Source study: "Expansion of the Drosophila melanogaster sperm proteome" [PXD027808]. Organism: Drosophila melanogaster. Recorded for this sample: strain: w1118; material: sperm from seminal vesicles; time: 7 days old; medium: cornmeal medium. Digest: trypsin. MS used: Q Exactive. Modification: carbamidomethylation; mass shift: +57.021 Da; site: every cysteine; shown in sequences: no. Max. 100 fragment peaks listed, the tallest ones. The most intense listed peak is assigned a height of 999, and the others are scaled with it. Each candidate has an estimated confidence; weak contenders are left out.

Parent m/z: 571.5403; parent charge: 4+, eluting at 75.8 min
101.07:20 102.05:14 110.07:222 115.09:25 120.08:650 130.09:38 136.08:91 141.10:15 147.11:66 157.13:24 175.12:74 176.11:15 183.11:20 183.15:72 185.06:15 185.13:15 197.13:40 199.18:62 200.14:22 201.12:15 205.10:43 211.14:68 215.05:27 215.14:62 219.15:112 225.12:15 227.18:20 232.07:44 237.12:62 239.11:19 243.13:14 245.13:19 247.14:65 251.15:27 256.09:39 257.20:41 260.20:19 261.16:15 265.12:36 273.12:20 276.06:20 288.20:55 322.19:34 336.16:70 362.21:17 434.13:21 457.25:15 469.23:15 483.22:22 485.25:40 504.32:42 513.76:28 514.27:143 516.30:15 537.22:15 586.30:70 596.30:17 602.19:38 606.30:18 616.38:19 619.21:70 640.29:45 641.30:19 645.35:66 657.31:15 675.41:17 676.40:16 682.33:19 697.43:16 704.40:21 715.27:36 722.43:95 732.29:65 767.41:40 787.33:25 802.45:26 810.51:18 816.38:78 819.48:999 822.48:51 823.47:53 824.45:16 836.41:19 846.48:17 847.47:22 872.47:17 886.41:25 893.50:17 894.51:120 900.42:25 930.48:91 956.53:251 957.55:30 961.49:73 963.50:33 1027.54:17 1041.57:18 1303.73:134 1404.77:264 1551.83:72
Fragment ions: y1 at 175.12, y6 at 722.43, y7 at 819.48, y8 at 956.53, y11 at 1303.73, y12 at 1404.77, y13 at 1551.83, b2 at 232.07, b4 at 434.13, b6 at 619.21, b7 at 732.29, b16++ at 886.41, y7-NH3 at 802.45, y13-H2O++ at 767.41, y14-NH3++ at 824.45, b6-NH3 at 602.19, b7-NH3 at 715.27, internal-AI-CO at 157.13, internal-LS-H2O at 183.11, internal-PI-CO at 183.15, internal-AI at 185.13, internal-IL-CO at 199.18, internal-LS at 201.12, internal-PI at 211.14, internal-IL at 227.18, internal-TY-CO at 237.12, internal-IH at 251.15, internal-LF at 261.16, internal-TY at 265.12, internal-SAN at 273.12, internal-CD at 276.06, internal-AIH at 322.19, internal-TYA at 336.16, internal-LFT at 362.21, internal-FTYA at 483.22, internal-YAIH at 485.25, immonium H at 110.07, immonium F at 120.08, immonium Y at 136.08
Hits:
- ACDSANLFTYAIHPPILSHR | 99%
Modifications: only the fixed ones
Calculated mass: 2282.1266 Da
Precursor error: +2.4 ppm
Intensity explained: 64%
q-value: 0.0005
Protein match: Terribly reduced optic lobes, isoform BD (trol, A0ACD4DAU3)
Observed mass: 2282.132 Da
Residues the ladder does not order: A1-C2, D3-S4, A5-N6, Y10-I12, P15-I16, L17-H19